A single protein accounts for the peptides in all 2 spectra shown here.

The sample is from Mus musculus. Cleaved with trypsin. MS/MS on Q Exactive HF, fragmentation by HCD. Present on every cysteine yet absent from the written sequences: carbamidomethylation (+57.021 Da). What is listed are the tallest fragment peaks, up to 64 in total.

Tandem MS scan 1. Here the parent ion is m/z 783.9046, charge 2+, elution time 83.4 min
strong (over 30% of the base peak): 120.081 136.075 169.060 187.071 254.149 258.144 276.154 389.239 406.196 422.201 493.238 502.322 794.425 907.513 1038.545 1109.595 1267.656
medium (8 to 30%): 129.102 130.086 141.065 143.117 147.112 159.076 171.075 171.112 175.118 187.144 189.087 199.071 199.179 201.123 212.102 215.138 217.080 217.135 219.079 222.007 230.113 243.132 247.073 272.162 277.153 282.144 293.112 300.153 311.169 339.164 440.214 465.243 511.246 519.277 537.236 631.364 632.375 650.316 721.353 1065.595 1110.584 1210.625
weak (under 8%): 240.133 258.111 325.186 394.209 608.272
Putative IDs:
#1 EGLGTAMLYELIEK [secure]
Interpreted peaks: imm Y at 136.075; b2 at 187.071; y6 at 794.425; y8 at 1038.545; y11 at 1267.656; y7 at 907.513; y2 at 276.154; y4 at 502.322; LYE internal at 406.196; y2-H2O at 258.144; y3 at 389.239; y9 at 1109.595; b2-H2O at 169.060; y5 at 631.364; y1 at 147.112; y1-H2O at 129.102; b3-H2O at 282.144; y1-NH3 at 130.086; a2 at 159.076; EL internal at 243.132; YE internal at 293.112; GTA-H2O internal at 212.102; b5-H2O at 440.214; y10 at 1210.625; GL internal at 171.112; LYEL internal at 519.277; b4-H2O at 339.164; EL-CO internal at 215.138; MLYE internal at 537.236; b6-H2O at 511.246; GL-CO internal at 143.117; GTA internal at 230.113; a3 at 272.162; LY internal at 277.153; b3 at 300.153

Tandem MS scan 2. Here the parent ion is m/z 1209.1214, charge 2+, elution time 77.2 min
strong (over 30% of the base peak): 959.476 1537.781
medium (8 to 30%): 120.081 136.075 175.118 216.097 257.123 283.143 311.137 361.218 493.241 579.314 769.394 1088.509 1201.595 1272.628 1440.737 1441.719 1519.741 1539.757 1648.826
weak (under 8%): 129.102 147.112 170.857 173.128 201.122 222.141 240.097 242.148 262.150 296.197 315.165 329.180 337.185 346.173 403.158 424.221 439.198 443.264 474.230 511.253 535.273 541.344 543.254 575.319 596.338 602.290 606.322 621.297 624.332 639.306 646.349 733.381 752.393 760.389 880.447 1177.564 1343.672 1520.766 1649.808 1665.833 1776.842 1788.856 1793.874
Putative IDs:
#1 YFISLQQPPAALEPESAVDVSR [probable]
Interpreted peaks: y15 at 1537.781; y9 at 959.476; b2 at 311.137; y15^2 at 769.394; b4-H2O at 493.241; y14 at 1440.737; a2 at 283.143; y3 at 361.218; y16-NH3 at 1648.826; imm Y at 136.075; b13-NH3 at 1441.719; y12 at 1272.628; y11 at 1201.595; y10 at 1088.509; QQ internal at 257.123; PPAALE internal at 579.314; imm F at 120.081; y1 at 175.118; b7 at 880.447; y7 at 733.381; IS internal at 201.122; b3 at 424.221; LQ internal at 242.148; b4 at 511.253; y2 at 262.150; b6 at 752.393; b5-H2O at 606.322; y13 at 1343.672; y15-NH3 at 1520.766; SLQ internal at 329.180; y16 at 1665.833; IS-CO internal at 173.128; y17 at 1793.874; PPAA internal at 337.185; b5 at 624.332; y5 at 575.319; y15-H2O^2 at 760.389; y6 at 646.349; a5 at 596.338

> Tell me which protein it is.
E3 ubiquitin-protein ligase RNF25 (Rnf25, Q9QZR0).

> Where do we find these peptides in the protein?
EGLGTAMLYELIEK (106-119), YFISLQQPPAALEPESAVDVSR (258-279).

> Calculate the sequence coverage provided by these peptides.
36 out of 456 residues (8%).